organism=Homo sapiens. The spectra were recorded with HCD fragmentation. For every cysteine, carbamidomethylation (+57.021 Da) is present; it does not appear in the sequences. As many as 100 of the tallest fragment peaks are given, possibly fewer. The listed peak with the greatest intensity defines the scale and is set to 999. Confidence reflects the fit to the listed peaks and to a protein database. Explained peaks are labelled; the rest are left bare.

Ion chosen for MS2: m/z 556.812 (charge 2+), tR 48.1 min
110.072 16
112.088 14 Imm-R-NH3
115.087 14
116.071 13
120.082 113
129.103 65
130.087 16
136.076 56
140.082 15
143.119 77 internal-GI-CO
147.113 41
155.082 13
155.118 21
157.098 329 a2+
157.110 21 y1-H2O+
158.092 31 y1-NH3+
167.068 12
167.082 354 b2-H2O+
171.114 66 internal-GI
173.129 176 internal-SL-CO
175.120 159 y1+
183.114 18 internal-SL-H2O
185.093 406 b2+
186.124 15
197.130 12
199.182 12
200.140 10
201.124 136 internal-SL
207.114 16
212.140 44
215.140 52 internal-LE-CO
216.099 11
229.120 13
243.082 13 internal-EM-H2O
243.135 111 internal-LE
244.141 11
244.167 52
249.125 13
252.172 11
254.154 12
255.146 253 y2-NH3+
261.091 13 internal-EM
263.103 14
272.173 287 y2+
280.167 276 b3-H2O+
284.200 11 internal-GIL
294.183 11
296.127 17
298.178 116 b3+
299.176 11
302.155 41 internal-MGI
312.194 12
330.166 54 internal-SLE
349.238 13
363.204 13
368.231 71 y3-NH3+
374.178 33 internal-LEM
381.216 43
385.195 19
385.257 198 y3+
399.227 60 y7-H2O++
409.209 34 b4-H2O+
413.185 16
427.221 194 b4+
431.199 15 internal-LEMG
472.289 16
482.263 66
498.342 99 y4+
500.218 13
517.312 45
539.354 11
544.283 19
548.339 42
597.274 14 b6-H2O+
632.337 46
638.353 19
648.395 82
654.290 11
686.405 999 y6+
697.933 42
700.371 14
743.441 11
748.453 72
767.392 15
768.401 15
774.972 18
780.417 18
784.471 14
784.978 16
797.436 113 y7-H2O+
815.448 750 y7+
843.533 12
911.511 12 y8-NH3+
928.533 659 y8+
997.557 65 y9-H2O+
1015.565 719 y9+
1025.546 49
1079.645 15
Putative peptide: PSLEMGILPR - secure, 99%
Modified residues: none
Chemical formula: C49H85N13O14S
Bonds covered: 8 of 9
Protein match: DNA polymerase alpha catalytic subunit (POLA1, P09884)
Taxon: Homo sapiens
Precursor neutral mass: 1111.609 Da
Order taken from the database: M5-G6